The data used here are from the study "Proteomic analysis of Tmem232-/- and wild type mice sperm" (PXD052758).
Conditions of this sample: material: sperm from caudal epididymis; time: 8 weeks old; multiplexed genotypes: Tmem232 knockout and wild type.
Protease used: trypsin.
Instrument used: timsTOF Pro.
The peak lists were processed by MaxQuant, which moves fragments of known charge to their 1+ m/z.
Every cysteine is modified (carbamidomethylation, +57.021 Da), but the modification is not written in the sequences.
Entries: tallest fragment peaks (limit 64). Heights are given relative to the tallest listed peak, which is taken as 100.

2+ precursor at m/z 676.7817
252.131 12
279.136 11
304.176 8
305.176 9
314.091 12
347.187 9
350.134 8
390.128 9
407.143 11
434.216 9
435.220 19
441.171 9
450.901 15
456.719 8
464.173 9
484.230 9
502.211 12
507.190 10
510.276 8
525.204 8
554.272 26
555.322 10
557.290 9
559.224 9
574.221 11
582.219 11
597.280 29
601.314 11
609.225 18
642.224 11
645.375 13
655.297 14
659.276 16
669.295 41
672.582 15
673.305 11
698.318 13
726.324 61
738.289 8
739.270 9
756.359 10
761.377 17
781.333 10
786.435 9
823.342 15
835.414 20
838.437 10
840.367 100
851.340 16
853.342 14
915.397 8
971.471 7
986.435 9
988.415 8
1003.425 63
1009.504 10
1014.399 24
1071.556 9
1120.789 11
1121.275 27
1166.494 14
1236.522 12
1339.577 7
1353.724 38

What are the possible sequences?
EGYYNEYMQR - 0.99

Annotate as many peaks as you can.
y6: 840.37
y7: 1003.43
y5: 726.32
y4: 597.28
b5-18: 609.23
y6-17: 823.34
y8: 1166.49
y3: 434.22
b3: 350.13

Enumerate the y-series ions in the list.
y3, y4, y5, y6, y7 and y8.